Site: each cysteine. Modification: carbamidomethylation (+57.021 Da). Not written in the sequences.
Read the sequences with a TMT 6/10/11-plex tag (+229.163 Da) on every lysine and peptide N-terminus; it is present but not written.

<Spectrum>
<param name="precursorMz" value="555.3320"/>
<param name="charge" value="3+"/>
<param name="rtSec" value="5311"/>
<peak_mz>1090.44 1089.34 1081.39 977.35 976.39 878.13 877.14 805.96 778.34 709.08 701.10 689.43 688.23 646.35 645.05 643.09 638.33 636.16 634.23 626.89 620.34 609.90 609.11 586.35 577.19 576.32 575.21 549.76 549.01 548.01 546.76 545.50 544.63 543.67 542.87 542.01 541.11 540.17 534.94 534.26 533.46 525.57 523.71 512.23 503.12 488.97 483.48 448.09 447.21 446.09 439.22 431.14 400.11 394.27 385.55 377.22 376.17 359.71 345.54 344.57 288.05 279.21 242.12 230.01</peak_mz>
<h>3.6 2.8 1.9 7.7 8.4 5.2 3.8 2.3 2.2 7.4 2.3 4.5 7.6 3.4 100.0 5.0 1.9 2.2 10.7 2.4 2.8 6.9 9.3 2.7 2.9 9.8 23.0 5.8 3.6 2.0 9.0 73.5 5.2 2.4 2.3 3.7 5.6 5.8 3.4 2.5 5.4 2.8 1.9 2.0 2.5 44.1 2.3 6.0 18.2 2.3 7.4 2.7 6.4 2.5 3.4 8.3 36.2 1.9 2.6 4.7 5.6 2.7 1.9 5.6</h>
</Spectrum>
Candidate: EQYQVVIQAK
Probability: 0.99
Runners-up: none
Molecular formula: C70[13C]8H128N16[15N]2O21; Precursor mass error: +1.9 ppm; Cleavages seen: 6 of 9; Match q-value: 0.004; Neutral mass: 1662.974 Da; Order taken from the database: E1-Q4
Explained peaks: y3^2 = 288.05, y4^2 = 344.57, y1 = 376.17, y1+i = 377.22, y5^2 = 394.27, b5^2 = 439.22, y2 = 447.21, y2+i = 448.09, b6^2 = 488.97, b7^2 = 545.50, y3 = 575.21, y3+i = 576.32, b8^2 = 609.11, b9^2 = 645.05, b4 = 778.34, b6 = 976.39

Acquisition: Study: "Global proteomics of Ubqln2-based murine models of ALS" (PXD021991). The study covers Homo sapiens and Mus musculus. Sample details: material: hippocampus; tmt channels: Ubqln2 knockout and wild type littermates mixed; method: TMT10-plex SPS-MS3, Orbitrap Fusion; fraction: 7. The peptides result from digestion with trypsin. Peptide fragmentation: CID. The fragment scans are low resolution (about ±0.5 m/z).